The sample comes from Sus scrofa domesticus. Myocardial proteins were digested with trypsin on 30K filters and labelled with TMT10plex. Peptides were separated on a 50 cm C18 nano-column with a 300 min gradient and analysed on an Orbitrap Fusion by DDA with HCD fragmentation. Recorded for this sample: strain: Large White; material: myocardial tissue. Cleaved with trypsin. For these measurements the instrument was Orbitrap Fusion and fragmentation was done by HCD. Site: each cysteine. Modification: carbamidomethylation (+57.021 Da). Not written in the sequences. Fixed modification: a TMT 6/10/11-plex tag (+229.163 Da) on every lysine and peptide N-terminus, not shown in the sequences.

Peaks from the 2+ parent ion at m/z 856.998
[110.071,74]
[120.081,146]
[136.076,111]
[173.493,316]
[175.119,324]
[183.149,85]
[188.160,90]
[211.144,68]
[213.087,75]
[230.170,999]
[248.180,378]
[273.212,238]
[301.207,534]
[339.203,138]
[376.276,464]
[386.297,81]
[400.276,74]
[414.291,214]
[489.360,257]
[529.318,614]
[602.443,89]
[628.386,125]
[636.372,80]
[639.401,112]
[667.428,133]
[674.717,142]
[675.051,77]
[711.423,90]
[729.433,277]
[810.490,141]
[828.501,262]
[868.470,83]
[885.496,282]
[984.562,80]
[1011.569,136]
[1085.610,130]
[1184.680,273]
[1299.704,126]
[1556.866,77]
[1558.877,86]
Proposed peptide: AIDVTVPLQCLVR
Posterior probability: 0.99
Competing matches: none found
Modifications: only the fixed ones
Elemental formula: C73[13C]4H134N19[15N]O21S
Calculated monoisotopic mass: 1711.9858 Da
Share of listed intensity explained: 64%
Bond coverage: 7 of 12
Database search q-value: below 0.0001
Order taken from the database: P7-V12
Peak annotations: 175.119: y1 | 183.149: PL-CO internal | 211.144: PL internal | 230.170: cleaved tag | 273.212: a1 | 301.207: b1 | 339.203: PLQ internal | 386.297: a2 | 414.291: b2 | 529.318: b3 | 628.386: b4 | 711.423: b5-H2O | 729.433: b5 | 810.490: b6-H2O | 828.501: b6 | 868.470: y7-NH3 | 885.496: y7 | 984.562: y8 | 1085.610: y9 | 1184.680: y10 | 1299.704: y11